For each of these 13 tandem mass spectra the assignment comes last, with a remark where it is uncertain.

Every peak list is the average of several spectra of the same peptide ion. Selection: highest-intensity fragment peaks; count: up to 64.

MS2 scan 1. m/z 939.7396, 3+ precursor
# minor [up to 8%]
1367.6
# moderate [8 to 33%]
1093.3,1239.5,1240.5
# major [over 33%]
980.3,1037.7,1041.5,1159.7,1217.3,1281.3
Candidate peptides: {"QQQDDEDQAQAQQEQQEKEEQEK": "uncertain"}
Ion assignments: 980.3 [y16(2+)]; 1037.7 [y17(2+)]; 1159.7 [y19(2+)]; 1217.3 [y20(2+)]; 1281.3 [y21(2+)]; 1093.3 [y18-H2O(2+)]; 1041.5 [b9-NH3]; 1239.5 [b11-H2O]; 1240.5 [b11-NH3]; 1367.6 [b12-H2O]

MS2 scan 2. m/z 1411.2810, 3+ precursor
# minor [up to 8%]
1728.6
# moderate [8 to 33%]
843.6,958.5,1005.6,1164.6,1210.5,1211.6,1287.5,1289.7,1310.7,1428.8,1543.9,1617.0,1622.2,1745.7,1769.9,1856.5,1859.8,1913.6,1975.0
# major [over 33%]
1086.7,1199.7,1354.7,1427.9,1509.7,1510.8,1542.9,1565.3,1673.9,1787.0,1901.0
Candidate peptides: {"SDFS[Phospho]DENDIWKNDVNDEDINIMDLDIQDNQNILNK": "uncertain", "S[Phospho]DFSDENDIWKNDVNDEDINIMDLDIQDNQNILNK": "outside chance"}
The doubt is over which residue is modified.
Ion assignments, assuming the first: 843.6 [y7]; 958.5 [y8]; 1086.7 [y9]; 1199.7 [y10]; 1427.9 [y12]; 1542.9 [y13]; 1673.9 [y14]; 1787.0 [y15]; 1901.0 [y16]; 1565.3 [y26(2+)]; 1622.2 [y27(2+)]; 1745.7 [b14]; 1859.8 [b15]; 1975.0 [b16]; 1769.9 [y15-NH3]; 1728.6 [b14-NH3]; 1428.8 [y12 iso1]; 1543.9 [y13 iso1]

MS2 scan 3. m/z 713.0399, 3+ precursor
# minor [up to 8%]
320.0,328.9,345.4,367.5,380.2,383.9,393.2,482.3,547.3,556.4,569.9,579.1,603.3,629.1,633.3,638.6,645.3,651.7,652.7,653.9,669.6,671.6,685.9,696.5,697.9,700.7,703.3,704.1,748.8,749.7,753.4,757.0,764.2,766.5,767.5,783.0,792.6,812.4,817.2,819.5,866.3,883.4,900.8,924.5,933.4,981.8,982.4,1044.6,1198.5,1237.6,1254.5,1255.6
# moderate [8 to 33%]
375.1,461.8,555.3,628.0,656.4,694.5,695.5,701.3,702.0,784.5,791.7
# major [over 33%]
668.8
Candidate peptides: {"TPIGLGYQSS[Phospho]LGVQTPLGLR": "uncertain", "TPIGLGYQS[Phospho]SLGVQTPLGLR": "outside chance", "T[Phospho]PIGLGYQSSLGVQTPLGLR": "outside chance"}
The doubt is over which residue is modified.
Ion assignments, assuming the first: 555.3 [y5]; 656.4 [y6]; 784.5 [y7]; 883.4 [y8]; 482.3 [b5]; 1254.5 [b12]; 628.0 [b12(2+)]; 766.5 [y7-H2O]; 812.4 [b8-H2O]; 668.8 [b13-H2O(2+)]; 791.7 [b16-H3PO4(2+) or b15(2+)]; 556.4 [y5 iso1]

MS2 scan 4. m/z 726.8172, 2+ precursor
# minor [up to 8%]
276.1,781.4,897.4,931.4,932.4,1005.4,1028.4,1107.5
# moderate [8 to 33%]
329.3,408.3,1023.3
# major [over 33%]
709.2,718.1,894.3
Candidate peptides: {"SQLTENEENNM[Oxidation]K": "probable"}
Monoisotopic mass: 1451.6198 Da
Ion assignments: 408.3 [y3]; 894.3 [y7]; 1023.3 [y8]; 329.3 [b3]; 931.4 [b8]; 276.1 [y2-H2O]; 1005.4 [y8-H2O]; 1107.5 [y9-NH3]; 1028.4 [b9-NH3]; 718.1 [precursor-H2O(2+)]; 932.4 [b8 iso1]

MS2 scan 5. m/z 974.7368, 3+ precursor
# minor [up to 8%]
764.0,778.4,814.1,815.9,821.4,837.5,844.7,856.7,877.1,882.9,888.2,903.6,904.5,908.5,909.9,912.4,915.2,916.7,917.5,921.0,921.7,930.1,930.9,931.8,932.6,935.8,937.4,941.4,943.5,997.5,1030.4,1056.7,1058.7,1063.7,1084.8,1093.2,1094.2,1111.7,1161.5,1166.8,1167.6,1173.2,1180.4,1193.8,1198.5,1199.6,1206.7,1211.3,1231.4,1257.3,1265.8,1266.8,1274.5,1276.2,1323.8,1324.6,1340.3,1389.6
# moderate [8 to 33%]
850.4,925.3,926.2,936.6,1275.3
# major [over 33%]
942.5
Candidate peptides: {"YISEFS[Phospho]C[Carbamidomethyl]DEGKKEASNC[Carbamidomethyl]AQEAYQK": "favoured", "YIS[Phospho]EFSC[Carbamidomethyl]DEGKKEASNC[Carbamidomethyl]AQEAYQK": "outside chance"}
The doubt is over which residue is modified.
Ion assignments, assuming the first: 856.7 [y15(2+)]; 921.0 [y16(2+)]; 1058.7 [y18(2+)]; 1323.8 [y22(2+)]; 1274.5 [y22-H3PO4(2+)]; 942.5 [precursor-H3PO4(3+)]

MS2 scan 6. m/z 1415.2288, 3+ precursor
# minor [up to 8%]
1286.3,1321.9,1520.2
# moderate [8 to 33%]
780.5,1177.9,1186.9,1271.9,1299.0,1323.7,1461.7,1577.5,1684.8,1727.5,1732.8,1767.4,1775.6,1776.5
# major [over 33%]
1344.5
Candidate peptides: {"FSVFDS[Phospho]DDNS[Phospho]EEEIENKDLNES[Phospho]PKNEPDIVYEEK": "outside chance", "FS[Phospho]VFDS[Phospho]DDNSEEEIENKDLNES[Phospho]PKNEPDIVYEEK": "outside chance", "FS[Phospho]VFDSDDNS[Phospho]EEEIENKDLNES[Phospho]PKNEPDIVYEEK": "outside chance"}
The doubt is over which residue is modified.
Ion assignments, assuming the first: 780.5 [y6]; 1732.8 [b28(2+)]; 1323.7 [b32(3+)]; 1520.2 [y25-H3PO4(2+)]; 1775.6 [y29-H3PO4(2+)]; 1577.5 [b26-H3PO4(2+) or y26-H3PO4(2+)]

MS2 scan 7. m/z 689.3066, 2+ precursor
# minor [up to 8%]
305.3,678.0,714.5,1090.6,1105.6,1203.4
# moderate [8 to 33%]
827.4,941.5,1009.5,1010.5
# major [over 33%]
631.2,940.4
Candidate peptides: {"RNS[Phospho]LNNYNFR": "probable"}
Monoisotopic mass: 1376.5987 Da
Ion assignments: 827.4 [y6]; 940.4 [y7]; 305.3 [y2-NH3]; 1009.5 [y8-H3PO4]; 1090.6 [y8-NH3]; 1105.6 [b9-H3PO4]; 941.5 [y7 iso1]; 1010.5 [y8-H3PO4 iso1]

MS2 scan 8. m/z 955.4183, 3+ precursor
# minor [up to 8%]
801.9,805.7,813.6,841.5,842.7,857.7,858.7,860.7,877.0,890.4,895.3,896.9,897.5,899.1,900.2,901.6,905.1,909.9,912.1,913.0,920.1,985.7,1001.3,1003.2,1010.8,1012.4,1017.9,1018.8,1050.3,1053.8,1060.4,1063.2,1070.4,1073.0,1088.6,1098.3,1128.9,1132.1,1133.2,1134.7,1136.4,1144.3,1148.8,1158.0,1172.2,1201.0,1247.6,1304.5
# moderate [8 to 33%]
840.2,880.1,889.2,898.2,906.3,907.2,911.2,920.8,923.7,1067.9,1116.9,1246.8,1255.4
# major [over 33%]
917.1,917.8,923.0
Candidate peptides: {"EKDMENILDSLNYNS[Phospho]QNGSNNKEK": "uncertain", "EKDMENILDS[Phospho]LNYNSQNGSNNKEK": "outside chance", "EKDMENILDSLNYNSQNGS[Phospho]NNKEK": "outside chance"}
The doubt is over which residue is modified.
Ion assignments, assuming the first: 889.2 [y15(2+)]; 1246.8 [y21(2+)]; 1088.6 [b9]; 1255.4 [y22-H3PO4(2+)]; 840.2 [b14(2+) or y15-H3PO4(2+)]; 880.1 [y15-H2O(2+) or y23-H3PO4(3+)]; 1067.9 [b19-H3PO4(2+) or y19-H3PO4(2+)]; 1116.9 [y19(2+) or b19(2+)]; 923.0 [precursor-H3PO4(3+)]

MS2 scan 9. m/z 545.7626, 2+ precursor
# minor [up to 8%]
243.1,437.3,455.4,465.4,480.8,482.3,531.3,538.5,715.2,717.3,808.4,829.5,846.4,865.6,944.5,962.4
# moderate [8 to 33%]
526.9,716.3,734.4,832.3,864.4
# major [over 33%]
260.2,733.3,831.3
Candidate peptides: {"KGS[Phospho]VTYDLK": "uncertain", "KGSVT[Phospho]YDLK": "uncertain"}
The doubt is over which residue is modified.
Ion assignments, assuming the first: 260.2 [y2]; 962.4 [y8]; 716.3 [b6]; 831.3 [b7]; 243.1 [y2-NH3]; 864.4 [y8-H3PO4]; 455.4 [b5-H3PO4]; 733.3 [b7-H3PO4]; 846.4 [b8-H3PO4]; 717.3 [b6 iso1]; 734.4 [b7-H3PO4 iso1]; 832.3 [b7 iso1]; 865.6 [y8-H3PO4 iso1]

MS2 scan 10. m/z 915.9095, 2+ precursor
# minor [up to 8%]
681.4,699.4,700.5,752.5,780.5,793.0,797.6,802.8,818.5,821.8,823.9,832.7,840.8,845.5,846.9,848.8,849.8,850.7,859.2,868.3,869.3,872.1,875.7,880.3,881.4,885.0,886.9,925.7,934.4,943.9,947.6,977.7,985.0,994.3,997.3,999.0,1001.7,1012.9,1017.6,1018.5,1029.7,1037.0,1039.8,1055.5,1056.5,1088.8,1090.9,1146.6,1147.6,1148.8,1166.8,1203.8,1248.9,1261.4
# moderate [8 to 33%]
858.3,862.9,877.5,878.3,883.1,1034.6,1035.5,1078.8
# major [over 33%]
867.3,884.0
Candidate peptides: {"S[Phospho]LNTSTISDANNTDLGK": "uncertain", "SLNTS[Phospho]TISDANNTDLGK": "outside chance", "SLNT[Phospho]STISDANNTDLGK": "outside chance", "SLNTST[Phospho]ISDANNTDLGK": "outside chance"}
The doubt is over which residue is modified.
Ion assignments, assuming the first: 947.6 [y9]; 1034.6 [y10]; 797.6 [b7]; 699.4 [b7-H3PO4]; 780.5 [b7-NH3]; 867.3 [precursor-H3PO4(2+)]; 1035.5 [y10 iso1]

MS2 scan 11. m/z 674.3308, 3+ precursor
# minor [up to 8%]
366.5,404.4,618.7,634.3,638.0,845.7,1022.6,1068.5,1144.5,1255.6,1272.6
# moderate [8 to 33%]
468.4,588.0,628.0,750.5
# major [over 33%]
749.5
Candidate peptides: {"AIKLDS[Phospho]GSFSWPTFGISK": "uncertain", "AIKLDSGS[Phospho]FSWPTFGISK": "uncertain"}
The doubt is over which residue is modified.
Ion assignments, assuming the first: 404.4 [y4]; 749.5 [y7]; 468.4 [y8(2+)]; 1022.6 [y9]; 1272.6 [b11]; 634.3 [y6-H2O]; 1068.5 [b10-H2O]; 1255.6 [b11-NH3]; 588.0 [b11-H3PO4(2+)]; 628.0 [b11-H2O(2+)]; 845.7 [b16-H3PO4(2+)]; 750.5 [y7 iso1]

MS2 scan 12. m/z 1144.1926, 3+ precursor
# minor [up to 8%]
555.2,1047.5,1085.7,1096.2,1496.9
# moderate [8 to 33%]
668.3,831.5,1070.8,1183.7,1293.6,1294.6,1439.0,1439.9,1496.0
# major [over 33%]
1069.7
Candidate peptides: {"SDTHNLYSFIDPDDDEEEHSIEMQLPLIK": "probable"}
Monoisotopic mass: 3429.5558 Da
Ion assignments: 1069.7 [y18(2+)]; 1183.7 [y20(2+)]; 1439.0 [y24(2+)]; 1496.0 [y25(2+)]; 555.2 [b5]; 668.3 [b6]; 831.5 [b7]; 1293.6 [b11]; 1047.5 [b9-H2O]; 1294.6 [b11 iso1]

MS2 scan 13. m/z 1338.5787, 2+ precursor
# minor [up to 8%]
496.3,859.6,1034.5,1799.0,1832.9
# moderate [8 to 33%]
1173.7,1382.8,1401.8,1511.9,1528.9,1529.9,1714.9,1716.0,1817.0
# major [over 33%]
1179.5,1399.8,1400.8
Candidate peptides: {"GYS[Phospho]DDENTWEPESNLIHLTTFK": "favoured", "GYSDDENT[Phospho]WEPESNLIHLTTFK": "outside chance"}
The doubt is over which residue is modified.
Ion assignments, assuming the first: 496.3 [y4]; 859.6 [y7]; 1173.7 [y10]; 1399.8 [y12]; 1528.9 [y13]; 1714.9 [y14]; 1034.5 [b17(2+)]; 1382.8 [y12-NH3]; 1511.9 [y13-NH3]; 1799.0 [y15-NH3]; 1179.5 [b10-H3PO4]; 1832.9 [b16-H3PO4]; 1400.8 [y12 iso1]; 1529.9 [y13 iso1]; 1716.0 [y14 iso1]

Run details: This sample is of Plasmodium falciparum origin. Ions fragmented via CID. MS2 resolution: low (0.5 m/z tolerance).